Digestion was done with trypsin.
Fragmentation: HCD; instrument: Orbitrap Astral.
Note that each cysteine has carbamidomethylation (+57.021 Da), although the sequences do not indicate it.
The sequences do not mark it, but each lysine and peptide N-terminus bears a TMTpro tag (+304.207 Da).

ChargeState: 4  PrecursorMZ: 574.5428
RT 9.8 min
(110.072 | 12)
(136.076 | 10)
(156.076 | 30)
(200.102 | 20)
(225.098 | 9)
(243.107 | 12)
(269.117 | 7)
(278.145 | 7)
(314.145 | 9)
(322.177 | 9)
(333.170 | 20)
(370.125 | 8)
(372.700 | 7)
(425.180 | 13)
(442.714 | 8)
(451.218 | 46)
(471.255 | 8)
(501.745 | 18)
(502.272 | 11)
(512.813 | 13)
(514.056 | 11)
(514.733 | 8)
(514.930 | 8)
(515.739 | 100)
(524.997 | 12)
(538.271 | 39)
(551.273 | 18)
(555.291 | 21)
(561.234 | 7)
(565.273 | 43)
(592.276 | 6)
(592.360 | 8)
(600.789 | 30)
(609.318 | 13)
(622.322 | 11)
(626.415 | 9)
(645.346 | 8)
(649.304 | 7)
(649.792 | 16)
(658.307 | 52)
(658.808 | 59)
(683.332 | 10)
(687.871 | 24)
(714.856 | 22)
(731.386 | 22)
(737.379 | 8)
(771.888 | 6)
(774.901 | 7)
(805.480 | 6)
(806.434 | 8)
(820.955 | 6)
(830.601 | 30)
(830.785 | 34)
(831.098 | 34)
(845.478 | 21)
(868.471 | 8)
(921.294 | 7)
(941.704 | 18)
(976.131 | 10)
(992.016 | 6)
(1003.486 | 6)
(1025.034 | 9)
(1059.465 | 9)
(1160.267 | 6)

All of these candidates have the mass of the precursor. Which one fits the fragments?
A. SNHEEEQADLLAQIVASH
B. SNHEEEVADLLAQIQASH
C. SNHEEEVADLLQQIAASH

Option B. In terms of matched b and y ions, the counts are 6 for A, 12 for B and 10 for C.

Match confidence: 0.99
Identified fragments:
110.072: immonium H
156.076: y1
200.102: internal AQ
225.098: y2-18
243.107: y2
278.145: y5^2+
314.145: y3
322.177: b3^2+
333.170: y6-18^2+
425.180: y4-17
451.218: b5^2+
515.739: b6^2+
555.291: y5
565.273: b7^2+
592.276: b8-17^2+
600.789: b8^2+
649.304: b9-18^2+
649.792: b9-17^2+
658.307: b9^2+
658.808: b9^2+ M+1
714.856: b10^2+